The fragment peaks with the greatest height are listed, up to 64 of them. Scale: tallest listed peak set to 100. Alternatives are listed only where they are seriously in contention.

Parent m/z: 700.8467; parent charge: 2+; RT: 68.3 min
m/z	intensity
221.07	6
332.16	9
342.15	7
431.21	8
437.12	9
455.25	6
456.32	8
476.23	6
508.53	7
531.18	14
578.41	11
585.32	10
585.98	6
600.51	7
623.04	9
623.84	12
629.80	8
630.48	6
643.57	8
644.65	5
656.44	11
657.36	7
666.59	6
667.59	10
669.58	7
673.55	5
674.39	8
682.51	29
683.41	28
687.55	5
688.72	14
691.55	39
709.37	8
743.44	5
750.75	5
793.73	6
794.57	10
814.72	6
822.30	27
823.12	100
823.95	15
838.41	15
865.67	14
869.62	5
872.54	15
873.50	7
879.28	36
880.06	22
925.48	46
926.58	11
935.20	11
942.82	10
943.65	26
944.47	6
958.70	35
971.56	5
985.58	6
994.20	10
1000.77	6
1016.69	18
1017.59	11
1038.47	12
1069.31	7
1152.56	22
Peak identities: 332.16 y3 +ANK | 431.21 y4 +V | 578.41 y5 +F | 709.37 y6 +M | 838.41 y7 +E | 925.48 y8 +S | 1038.47 y9 +L | 1152.56 y10 +N | 476.23 b4 | 674.39 b6-H2O | 221.07 a2 | 691.55 precursor-H2O 2+ | 926.58 y8 13C
Rank 1: TFNLSEMFVANK
Confidence: very strong
Modifications: none
Molecular formula: C63H97N15O19S
Error: -1.2 ppm
Share of listed intensity explained: 23%
Cleavages seen: 8 of 11
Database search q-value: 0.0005
Order taken from the database: T1-F2, A10-K12

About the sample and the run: Enzymatic digestion was performed using trypsin. Instrument: LTQ Orbitrap Velos, CID. Fragment m/z values are accurate only to about 0.5.